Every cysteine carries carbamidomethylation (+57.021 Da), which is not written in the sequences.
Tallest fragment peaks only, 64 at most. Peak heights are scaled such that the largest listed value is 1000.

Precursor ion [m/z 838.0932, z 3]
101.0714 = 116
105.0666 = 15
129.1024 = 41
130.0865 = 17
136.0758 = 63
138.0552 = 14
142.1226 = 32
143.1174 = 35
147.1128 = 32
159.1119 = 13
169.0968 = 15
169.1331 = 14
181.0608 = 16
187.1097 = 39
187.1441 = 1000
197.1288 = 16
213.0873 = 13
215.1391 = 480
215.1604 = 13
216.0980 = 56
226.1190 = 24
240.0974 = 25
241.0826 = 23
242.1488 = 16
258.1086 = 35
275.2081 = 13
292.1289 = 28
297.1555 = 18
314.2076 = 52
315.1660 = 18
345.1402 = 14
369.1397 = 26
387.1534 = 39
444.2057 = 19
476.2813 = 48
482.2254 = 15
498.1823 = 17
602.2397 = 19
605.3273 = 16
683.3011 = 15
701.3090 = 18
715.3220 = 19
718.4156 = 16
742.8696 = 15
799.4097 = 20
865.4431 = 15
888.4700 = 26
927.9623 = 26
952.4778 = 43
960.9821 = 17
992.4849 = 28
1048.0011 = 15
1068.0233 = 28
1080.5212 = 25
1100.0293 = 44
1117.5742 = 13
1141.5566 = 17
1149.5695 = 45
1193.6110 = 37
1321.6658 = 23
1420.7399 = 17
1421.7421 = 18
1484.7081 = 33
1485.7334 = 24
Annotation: 101.0714 (imm(Q)) | 129.1024 (y1-18) | 130.0865 (y1-17) | 136.0758 (imm(Y)) | 147.1128 (y1) | 187.1441 (a2) | 197.1288 (b2-18) | 215.1391 (b2) | 216.0980 (int SQ) | 240.0974 (int QE-18) | 242.1488 (int QI) | 258.1086 (int QE) | 275.2081 (y2) | 292.1289 (int YQ) | 297.1555 (int VSQ-18) | 314.2076 (b3) | 315.1660 (int VSQ) | 345.1402 (int SQE) | 369.1397 (int QEE-18) | 387.1534 (int QEE) | 444.2057 (int VSQE) | 476.2813 (y4) | 605.3273 (y5) | 718.4156 (y6) | 742.8696 (y12^2) | 799.4097 (y13^2) | 865.4431 (y7) | 927.9623 (y15^2) | 952.4778 (y8) | 992.4849 (y16^2) | 1048.0011 (y17-17^2) | 1080.5212 (y9) | 1100.0293 (y18^2) | 1149.5695 (y19^2) | 1193.6110 (y10) | 1321.6658 (y11) | 1420.7399 (y12-64) | 1421.7421 (y12-64 M+1)
Possible sequences:
1) TIVSQEEQIYQLQSM[+15.9949]LESNKK, probability 99%
Mods: oxidation on M15 | Elemental formula: C107H178N28O39S | Calculated monoisotopic mass: 2511.2527 Da | Mass error: +2.0 ppm | Intensity explained: 83% | Bonds covered: 16 of 20

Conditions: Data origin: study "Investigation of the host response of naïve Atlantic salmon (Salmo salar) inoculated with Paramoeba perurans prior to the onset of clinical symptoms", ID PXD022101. Sample origin: Salmo salar. The sample: material: blood serum. The digestion used trypsin. The spectra come from Q Exactive, and fragmentation was by HCD.